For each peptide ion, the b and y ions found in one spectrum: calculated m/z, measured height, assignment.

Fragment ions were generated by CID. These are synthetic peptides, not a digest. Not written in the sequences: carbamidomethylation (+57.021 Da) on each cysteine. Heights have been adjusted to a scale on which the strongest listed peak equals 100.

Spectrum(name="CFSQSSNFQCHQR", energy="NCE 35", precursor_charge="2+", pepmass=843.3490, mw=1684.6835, mzs=np.array([303.1775, 308.1064, 395.1384, 438.2007, 440.2365, 495.2221, 523.1970, 538.7382, 582.2542, 600.2671, 610.2290, 646.2834, 689.7995, 692.2639, 697.2610, 728.3257, 756.2932, 763.3337, 811.3040, 875.3941, 958.3723, 989.4370, 1076.4690, 1086.4309, 1163.5011, 1246.4615, 1291.5597, 1378.5917, 1383.5205, 1511.5791]), intensities=np.array([19, 10, 18, 2, 29, 1, 10, 3, 15, 71, 6, 8, 91, 1, 15, 54, 1, 11, 11, 47, 10, 47, 76, 7, 100, 5, 19, 30, 25, 23]), ann=["y2+", "b2+", "b3+", "y6++", "y3+", "y7++", "b4+", "y8++", "y9++", "y4+", "b5+", "y10++", "y11++", "b11++", "b6+", "y5+", "b12++", "y12++", "b7+", "y6+", "b8+", "y7+", "y8+", "b9+", "y9+", "b10+", "y10+", "y11+", "b11+", "b12+"])

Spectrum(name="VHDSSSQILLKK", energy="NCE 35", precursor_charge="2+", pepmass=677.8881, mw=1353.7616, mzs=np.array([237.1346, 275.2078, 307.1324, 352.1616, 371.1617, 388.2918, 415.2789, 427.7038, 439.1936, 458.7949, 484.2458, 501.3759, 502.3109, 526.2256, 540.7878, 559.8244, 604.8353, 614.4600, 628.3539, 741.3162, 742.5186, 829.5505, 854.4003, 916.5826, 967.4843, 1003.6146, 1080.5684, 1118.6416, 1208.6633, 1255.7004]), intensities=np.array([34, 7, 1, 16, 1, 7, 1, 1, 3, 1, 3, 11, 3, 3, 1, 7, 2, 9, 80, 5, 4, 10, 16, 11, 21, 36, 38, 100, 7, 1]), ann=["b2+", "y2+", "b6++", "b3+", "b7++", "y3+", "y7++", "b8++", "b4+", "y8++", "b9++", "y4+", "y9++", "b5+", "b10++", "y10++", "b11++", "y5+", "y11++", "b7+", "y6+", "y7+", "b8+", "y8+", "b9+", "y9+", "b10+", "y10+", "b11+", "y11+"])

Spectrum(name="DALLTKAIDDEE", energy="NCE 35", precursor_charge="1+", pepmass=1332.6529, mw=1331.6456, mzs=np.array([392.1300, 413.2395, 507.1569, 514.2871, 620.2410, 642.3821, 691.2781, 713.4192, 819.3730, 826.5033, 920.4207, 941.5302, 1033.5048, 1056.5571, 1146.5889, 1185.5997, 1217.6260]), intensities=np.array([1, 6, 1, 17, 1, 17, 4, 63, 33, 76, 39, 100, 20, 73, 15, 47, 65]), ann=["y3+", "b4+", "y4+", "b5+", "y5+", "b6+", "y6+", "b7+", "y7+", "b8+", "y8+", "b9+", "y9+", "b10+", "y10+", "b11+", "y11+"])

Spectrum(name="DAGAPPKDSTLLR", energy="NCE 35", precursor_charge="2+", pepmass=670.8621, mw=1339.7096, mzs=np.array([187.0713, 244.0928, 288.2030, 315.1299, 319.1689, 352.7005, 401.2871, 412.1827, 416.7480, 420.1983, 465.2744, 470.7222, 502.3347, 509.2354, 513.8007, 527.2642, 549.3193, 577.8300, 583.8062, 589.3668, 613.3486, 637.3304, 704.3937, 752.3574, 832.4887, 839.3893, 929.5414, 940.4371, 1026.5942, 1053.5211, 1097.6313, 1154.6528, 1166.6052, 1225.6899]), intensities=np.array([1, 5, 1, 3, 1, 1, 1, 1, 2, 1, 8, 1, 1, 1, 100, 1, 3, 4, 1, 8, 25, 1, 5, 3, 2, 1, 11, 1, 29, 1, 1, 1, 1, 1]), ann=["b2+", "b3+", "y2+", "b4+", "b7++", "y6++", "y3+", "b5+", "y7++", "b9++", "y8++", "b10++", "y4+", "b6+", "y9++", "b11++", "y10++", "y11++", "b12++", "y5+", "y12++", "b7+", "y6+", "b8+", "y7+", "b9+", "y8+", "b10+", "y9+", "b11+", "y10+", "y11+", "b12+", "y12+"])

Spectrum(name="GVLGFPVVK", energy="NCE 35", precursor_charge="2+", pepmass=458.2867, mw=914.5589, mzs=np.array([147.1128, 157.0972, 221.6548, 246.1812, 270.1812, 295.1891, 323.6998, 327.2027, 345.2496, 380.2418, 429.7760, 442.3024, 474.2711, 571.3239, 589.3708, 646.3923, 670.3923, 759.4763, 769.4607, 858.5447]), intensities=np.array([2, 10, 1, 1, 18, 1, 1, 8, 1, 100, 1, 13, 8, 1, 19, 60, 2, 51, 7, 1]), ann=["y1+", "b2+", "y4++", "y2+", "b3+", "y5++", "y6++", "b4+", "y3+", "y7++", "y8++", "y4+", "b5+", "b6+", "y5+", "y6+", "b7+", "y7+", "b8+", "y8+"])